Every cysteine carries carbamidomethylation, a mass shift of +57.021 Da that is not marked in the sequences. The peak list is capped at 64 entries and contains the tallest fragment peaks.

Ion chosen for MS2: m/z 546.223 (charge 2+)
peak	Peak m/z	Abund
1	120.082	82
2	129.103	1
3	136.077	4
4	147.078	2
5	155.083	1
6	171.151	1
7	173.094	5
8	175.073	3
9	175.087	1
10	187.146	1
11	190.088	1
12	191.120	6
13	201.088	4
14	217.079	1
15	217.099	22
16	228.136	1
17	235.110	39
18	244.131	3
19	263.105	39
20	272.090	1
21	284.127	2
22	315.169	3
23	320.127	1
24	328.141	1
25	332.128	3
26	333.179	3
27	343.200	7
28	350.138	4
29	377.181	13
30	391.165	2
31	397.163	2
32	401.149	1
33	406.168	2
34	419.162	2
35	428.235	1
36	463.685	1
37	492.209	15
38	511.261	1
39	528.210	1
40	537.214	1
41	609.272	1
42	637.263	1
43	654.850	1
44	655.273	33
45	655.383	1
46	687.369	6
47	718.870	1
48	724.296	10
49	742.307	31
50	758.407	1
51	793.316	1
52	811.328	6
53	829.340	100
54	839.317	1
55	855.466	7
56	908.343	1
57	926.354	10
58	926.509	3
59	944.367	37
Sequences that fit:
#1 FDSSYDRDS - 0.99
Molecular formula: C45H62N12O20 | Theoretical neutral mass: 1090.4203 Da | Intensity explained: 81% | From protein: Peptidyl-prolyl cis-trans isomerase FKBP9 (FKBP9, O95302) | Protein positions: 71-79 | Measured neutral mass: 1090.431 Da
Fragment annotation: Imm-F (120.082), Imm-Y (136.077), int. SS-CO (147.078), int. SS (175.073), a2 (235.110), b2 (263.105), y5++ (328.141), b3-H2O (332.128), b3 (350.138), y3 (377.181), y7-H2O++ (406.168), b4-H2O (419.162), y8-H2O++ (463.685), y4 (492.209), precursor-H2O++ (537.214), y5-H2O (637.263), y5 (655.273), y6-H2O (724.296), y6 (742.307), y7-H2O (811.328), y7 (829.340), y8-H2O (926.354), y8 (944.367)

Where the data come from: Derived from Homo sapiens. Ion dissociation was performed by HCD.